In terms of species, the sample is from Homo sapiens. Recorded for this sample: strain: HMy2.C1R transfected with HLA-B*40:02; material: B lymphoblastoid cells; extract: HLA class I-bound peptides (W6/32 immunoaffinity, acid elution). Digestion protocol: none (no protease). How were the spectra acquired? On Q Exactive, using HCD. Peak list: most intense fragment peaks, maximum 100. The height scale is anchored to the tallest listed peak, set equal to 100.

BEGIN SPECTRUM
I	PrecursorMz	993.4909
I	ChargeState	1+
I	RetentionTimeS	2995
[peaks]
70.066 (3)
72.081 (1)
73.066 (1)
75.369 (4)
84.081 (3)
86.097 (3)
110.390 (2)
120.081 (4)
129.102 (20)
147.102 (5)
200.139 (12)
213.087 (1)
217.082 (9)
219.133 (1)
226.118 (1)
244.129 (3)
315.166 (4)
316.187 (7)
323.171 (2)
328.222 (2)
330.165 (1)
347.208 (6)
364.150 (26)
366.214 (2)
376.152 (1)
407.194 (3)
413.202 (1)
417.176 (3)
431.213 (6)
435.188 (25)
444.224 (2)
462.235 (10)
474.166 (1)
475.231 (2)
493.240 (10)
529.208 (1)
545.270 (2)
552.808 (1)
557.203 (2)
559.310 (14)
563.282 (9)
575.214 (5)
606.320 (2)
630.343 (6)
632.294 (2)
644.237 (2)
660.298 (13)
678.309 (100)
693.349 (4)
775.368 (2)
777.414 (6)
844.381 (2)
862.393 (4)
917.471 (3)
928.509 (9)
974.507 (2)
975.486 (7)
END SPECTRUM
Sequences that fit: {"SEFAKDPSL": 0.99}
Chemical formula: C44H68N10O16
Calculated monoisotopic mass: 992.4815 Da
Intensity explained: 76%
Cleavages seen: 7 of 8
Neutral mass: 992.484 Da
Marked peaks: [(219.13, "y2"), (316.19, "y3"), (431.21, "y4"), (559.31, "y5"), (630.34, "y6"), (777.41, "y7"), (217.08, "b2"), (364.15, "b3"), (435.19, "b4"), (563.28, "b5"), (678.31, "b6"), (775.37, "b7"), (862.39, "b8"), (413.20, "y4-H2O"), (417.18, "b4-H2O"), (545.27, "b5-H2O"), (660.30, "b6-H2O"), (844.38, "b8-H2O"), (407.19, "a4"), (975.49, "parent-H2O"), (200.14, "internal AK"), (213.09, "internal DP"), (244.13, "internal KD"), (315.17, "internal AKD"), (347.21, "internal FAK"), (462.24, "internal FAKD"), (70.07, "P immonium"), (84.08, "K-NH3 immonium"), (86.10, "L/I immonium"), (120.08, "F immonium")]